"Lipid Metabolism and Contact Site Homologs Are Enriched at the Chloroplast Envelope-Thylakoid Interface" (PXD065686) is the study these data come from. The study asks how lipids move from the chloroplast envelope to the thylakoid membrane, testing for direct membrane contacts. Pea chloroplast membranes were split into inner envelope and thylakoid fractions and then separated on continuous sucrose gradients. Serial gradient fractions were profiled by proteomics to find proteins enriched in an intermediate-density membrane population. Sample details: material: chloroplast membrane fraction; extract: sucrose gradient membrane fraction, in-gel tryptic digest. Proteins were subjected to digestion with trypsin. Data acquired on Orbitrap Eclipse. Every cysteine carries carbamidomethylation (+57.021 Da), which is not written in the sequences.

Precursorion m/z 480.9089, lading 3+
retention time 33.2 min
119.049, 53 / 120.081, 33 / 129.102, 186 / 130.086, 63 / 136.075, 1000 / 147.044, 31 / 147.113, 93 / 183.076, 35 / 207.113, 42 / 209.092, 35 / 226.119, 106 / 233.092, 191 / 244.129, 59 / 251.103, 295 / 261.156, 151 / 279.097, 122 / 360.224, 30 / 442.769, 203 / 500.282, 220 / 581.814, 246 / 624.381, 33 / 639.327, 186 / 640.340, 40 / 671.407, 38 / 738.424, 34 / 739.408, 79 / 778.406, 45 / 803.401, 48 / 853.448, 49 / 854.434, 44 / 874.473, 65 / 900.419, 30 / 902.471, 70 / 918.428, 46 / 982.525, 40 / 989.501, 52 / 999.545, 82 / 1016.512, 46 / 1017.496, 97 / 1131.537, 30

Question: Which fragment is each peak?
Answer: y(1) +K = 147.113, y(2) +N = 261.156, y(3) +V = 360.224, y(6) +PLT = 671.407, y(8)(2+) +GR = 442.769, y(9)(2+) +N(deam) = 500.282, y(10)(2+) +Y = 581.814, y(11)(2+) +D = 639.327, b(2) +YD = 279.097, y(1)-H2O = 129.102, y(1)-NH3 = 130.086, y(2)-NH3 = 244.129, y(9)-NH3 = 982.525, a(2) = 251.103, Y immonium = 136.075

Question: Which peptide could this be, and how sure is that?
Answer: YDYN(deam)GRPLTVNK [99%]

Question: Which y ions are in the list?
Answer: y1, y2, y3, y6, y8, y9, y10 and y11.

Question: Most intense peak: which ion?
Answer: m/z 136.075 is labelled Y immonium, which refers to the immonium ion of tyrosine.